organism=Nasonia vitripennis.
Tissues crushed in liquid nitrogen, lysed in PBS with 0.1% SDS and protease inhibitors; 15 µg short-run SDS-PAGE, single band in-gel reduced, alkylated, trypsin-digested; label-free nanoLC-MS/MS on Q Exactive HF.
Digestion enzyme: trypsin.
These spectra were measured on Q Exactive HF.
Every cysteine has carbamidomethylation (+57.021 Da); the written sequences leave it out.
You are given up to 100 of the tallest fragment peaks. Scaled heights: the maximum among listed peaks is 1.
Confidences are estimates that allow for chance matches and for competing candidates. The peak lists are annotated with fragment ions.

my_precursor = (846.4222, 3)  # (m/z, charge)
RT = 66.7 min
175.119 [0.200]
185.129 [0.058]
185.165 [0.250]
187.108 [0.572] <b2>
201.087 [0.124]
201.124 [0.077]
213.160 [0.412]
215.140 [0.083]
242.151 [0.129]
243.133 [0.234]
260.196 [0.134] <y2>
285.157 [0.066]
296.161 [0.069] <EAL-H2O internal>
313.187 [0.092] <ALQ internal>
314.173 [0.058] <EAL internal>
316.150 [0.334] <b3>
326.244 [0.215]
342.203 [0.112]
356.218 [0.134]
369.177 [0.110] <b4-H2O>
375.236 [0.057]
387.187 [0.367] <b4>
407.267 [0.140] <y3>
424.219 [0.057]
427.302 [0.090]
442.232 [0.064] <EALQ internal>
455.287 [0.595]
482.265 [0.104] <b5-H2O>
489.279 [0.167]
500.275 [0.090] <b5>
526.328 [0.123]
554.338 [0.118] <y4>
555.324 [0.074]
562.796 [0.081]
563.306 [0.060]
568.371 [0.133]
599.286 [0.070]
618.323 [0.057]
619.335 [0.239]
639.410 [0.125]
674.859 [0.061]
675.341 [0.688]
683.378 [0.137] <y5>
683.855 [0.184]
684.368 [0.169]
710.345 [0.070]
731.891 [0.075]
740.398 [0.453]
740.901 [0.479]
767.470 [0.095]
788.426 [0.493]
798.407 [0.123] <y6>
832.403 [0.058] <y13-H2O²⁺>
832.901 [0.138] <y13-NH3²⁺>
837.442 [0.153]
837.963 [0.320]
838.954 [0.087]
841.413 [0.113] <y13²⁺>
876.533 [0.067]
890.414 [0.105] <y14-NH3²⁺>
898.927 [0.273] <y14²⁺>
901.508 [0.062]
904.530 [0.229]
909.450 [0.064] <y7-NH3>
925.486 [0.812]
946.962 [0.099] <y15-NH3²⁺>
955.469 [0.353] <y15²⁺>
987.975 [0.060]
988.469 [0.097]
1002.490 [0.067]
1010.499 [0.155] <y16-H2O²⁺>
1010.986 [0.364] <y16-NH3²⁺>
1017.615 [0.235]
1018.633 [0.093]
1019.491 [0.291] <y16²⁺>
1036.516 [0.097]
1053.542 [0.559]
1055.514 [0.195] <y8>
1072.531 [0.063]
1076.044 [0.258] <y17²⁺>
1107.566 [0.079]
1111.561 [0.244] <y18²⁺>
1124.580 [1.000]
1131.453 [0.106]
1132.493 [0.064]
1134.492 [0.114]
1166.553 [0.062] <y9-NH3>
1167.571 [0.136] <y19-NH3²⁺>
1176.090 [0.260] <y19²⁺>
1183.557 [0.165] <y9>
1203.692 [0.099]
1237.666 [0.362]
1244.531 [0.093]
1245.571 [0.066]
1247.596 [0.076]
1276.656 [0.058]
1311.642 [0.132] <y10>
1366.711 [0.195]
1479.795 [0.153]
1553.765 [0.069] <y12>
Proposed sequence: SVEALQLDQNQKQEQDEFFIK
Confidence: 99%
Not ruled out: none found
Mods: none; Molecular formula: C111H173N29O39; Calculated monoisotopic mass: 2536.2445 Da; Backbone bonds with an ion: 16 of 20; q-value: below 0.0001; Species: Nasonia vitripennis; Neutral mass: 2536.245 Da
Probable co-eluting peptide: LVLEIAQHLGENTVR (2+), giving y1 175.119, b2 213.160, b3 326.244, y3 375.236, b4 455.287, y4 489.279, b5 568.371, y5 618.323, b6 639.410, y6 675.341, b7 767.470, y7 788.426, b8 904.530, y8 925.486, b9 1017.615, y9 1053.542, y10 1124.580, y11 1237.666, y12 1366.711, y13 1479.795